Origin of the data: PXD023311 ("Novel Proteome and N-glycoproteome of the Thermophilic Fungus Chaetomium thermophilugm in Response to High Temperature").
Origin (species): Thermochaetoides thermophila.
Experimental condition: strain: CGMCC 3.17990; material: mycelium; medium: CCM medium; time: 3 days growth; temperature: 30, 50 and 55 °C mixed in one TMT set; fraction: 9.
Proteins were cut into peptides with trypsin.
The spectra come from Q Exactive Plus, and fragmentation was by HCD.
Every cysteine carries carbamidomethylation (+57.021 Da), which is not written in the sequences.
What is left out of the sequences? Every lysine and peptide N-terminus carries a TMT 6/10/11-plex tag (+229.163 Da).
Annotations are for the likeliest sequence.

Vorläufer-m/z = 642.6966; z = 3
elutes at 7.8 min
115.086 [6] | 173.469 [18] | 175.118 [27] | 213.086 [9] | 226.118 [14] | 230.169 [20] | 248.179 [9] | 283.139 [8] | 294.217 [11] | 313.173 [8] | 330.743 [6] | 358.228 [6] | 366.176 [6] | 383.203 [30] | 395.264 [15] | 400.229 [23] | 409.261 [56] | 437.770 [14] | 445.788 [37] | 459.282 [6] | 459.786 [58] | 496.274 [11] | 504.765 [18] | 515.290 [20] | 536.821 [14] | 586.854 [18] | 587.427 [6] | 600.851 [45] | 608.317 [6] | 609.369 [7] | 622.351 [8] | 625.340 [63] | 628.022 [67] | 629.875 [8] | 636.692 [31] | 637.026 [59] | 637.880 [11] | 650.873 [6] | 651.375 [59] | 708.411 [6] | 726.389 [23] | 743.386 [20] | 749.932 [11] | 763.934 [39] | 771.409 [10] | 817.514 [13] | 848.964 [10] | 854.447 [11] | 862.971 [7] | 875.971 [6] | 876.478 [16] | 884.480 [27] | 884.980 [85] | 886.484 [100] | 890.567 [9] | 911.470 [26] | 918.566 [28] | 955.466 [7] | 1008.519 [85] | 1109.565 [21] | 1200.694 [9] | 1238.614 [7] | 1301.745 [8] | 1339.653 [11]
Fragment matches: 175.118 = y1 | 400.229 = y3 | 625.340 = y5 | 313.173 = y5++ | 726.389 = y6 | 854.447 = y7 | 911.470 = y8 | 1008.519 = y9 | 504.765 = y9++ | 1109.565 = y10 | 1238.614 = y11 | 1339.653 = y12 | 587.427 = b1 | 294.217 = b1++ | 817.514 = b3 | 409.261 = b3++ | 918.566 = b4 | 459.786 = b4++ | 536.821 = b6++ | 1200.694 = b7 | 600.851 = b7++ | 1301.745 = b8 | 651.375 = b8++ | 763.934 = b10++ | 876.478 = b12++ | 383.203 = y3-NH3 | 608.317 = y5-NH3 | 890.567 = a4 | 636.692 = parent-H2O+++ | 637.026 = parent-NH3+++ | 226.118 = internal PQ | 283.139 = internal PGQ | 230.169 = whole tag
First choice: KTETPGQTPQPQR (confidence 99%)
Modifications: only the fixed ones; Formula: C77[13C]8H142N22[15N]2O26; Error: -2.9 ppm; Bond coverage: 10 of 12; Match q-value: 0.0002